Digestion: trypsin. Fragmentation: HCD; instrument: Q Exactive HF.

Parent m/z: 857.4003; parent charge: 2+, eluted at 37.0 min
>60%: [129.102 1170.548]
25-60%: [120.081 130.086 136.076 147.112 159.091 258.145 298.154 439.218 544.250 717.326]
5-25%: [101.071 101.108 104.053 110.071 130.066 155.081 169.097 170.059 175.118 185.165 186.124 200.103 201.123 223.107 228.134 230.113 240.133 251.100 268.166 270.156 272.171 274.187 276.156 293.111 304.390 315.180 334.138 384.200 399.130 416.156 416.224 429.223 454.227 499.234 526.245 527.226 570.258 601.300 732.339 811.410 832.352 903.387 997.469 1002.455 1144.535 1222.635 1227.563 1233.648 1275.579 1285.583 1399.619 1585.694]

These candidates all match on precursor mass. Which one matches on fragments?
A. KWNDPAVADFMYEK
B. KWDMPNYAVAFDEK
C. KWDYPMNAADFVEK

Answer: A

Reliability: 99%
Assignments:
101.11	a1
104.05	immonium M
120.08	immonium F
129.10	y1-H2O
130.09	y1-NH3
136.08	immonium Y
147.11	y1
159.09	immonium W
169.10	internal PA
258.15	y2-H2O
268.17	internal PAV
276.16	y2
293.11	internal YE
298.15	b2-NH3
315.18	b2
334.14	internal ADF
416.16	internal WND
429.22	b3
439.22	y3
454.23	internal PAVAD
499.23	b9²⁺
526.25	b4-H2O
527.23	b4-NH3
544.25	b4
570.26	y4
601.30	internal PAVADF
717.33	y5
811.41	b7
832.35	y6
903.39	y7
997.47	b9
1002.46	y8
1144.54	b10
1170.55	y10
1275.58	b11
1285.58	y11
1399.62	y12
1585.69	y13